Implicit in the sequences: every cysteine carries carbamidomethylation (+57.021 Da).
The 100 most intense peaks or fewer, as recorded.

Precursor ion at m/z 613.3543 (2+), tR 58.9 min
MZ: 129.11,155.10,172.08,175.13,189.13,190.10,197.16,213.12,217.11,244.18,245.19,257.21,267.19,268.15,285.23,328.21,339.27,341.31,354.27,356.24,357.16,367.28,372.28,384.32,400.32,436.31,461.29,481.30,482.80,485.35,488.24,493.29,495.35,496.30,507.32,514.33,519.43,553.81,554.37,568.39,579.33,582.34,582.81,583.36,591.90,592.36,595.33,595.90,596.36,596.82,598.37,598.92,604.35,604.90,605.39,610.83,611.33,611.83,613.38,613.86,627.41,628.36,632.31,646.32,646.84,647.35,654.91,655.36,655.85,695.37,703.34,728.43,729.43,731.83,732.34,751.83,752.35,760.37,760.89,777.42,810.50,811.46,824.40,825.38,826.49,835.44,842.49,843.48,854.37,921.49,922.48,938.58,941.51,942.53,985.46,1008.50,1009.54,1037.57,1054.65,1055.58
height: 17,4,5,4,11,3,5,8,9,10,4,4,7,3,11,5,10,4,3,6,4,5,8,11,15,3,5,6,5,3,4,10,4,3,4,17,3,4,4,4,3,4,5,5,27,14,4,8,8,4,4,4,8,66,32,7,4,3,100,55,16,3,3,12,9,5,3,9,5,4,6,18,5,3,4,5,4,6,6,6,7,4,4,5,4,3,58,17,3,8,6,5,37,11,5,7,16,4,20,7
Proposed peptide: [Carbamyl]-KLVNTINPGAR
Match confidence: strong
Lower-ranked matches: n/a
Modified residues: carbamylation on the N-terminus | Chemical formula: C52H92N18O16 | Calculated monoisotopic mass: 1224.6939 Da | Precursor error: +0.1 ppm | Intensity explained: 31% | Source protein: Regulator of nonsense transcripts 1 (UPF1, Q92900) | Taxon: Homo sapiens | Stretches of unproven order: P8-A10
Interpreted peaks: 172.08: b1, 175.13: y1, 257.21: a2, 267.19: b2-H2O, 285.23: b2, 356.24: a3, 367.28: b3-NH3, 384.32: b3, 400.32: y4, 481.30: b4-NH3, 514.33: y5, 582.34: b5-NH3, 604.35: p-H2O^2, 627.41: y6, 628.36: y6 M+1, 695.37: b6-NH3, 728.43: y7, 729.43: y7 M+1, 824.40: y8-H2O, 842.49: y8, 843.48: y8 M+1, 941.51: y9, 942.53: y9 M+1, 1054.65: y10, 1055.58: y10 M+1

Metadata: Sample: Homo sapiens. The digesting enzyme was trypsin. Instrument and fragmentation method: Orbitrap Fusion Lumos, HCD. Fragment masses are of low resolution, good to about 0.5 m/z.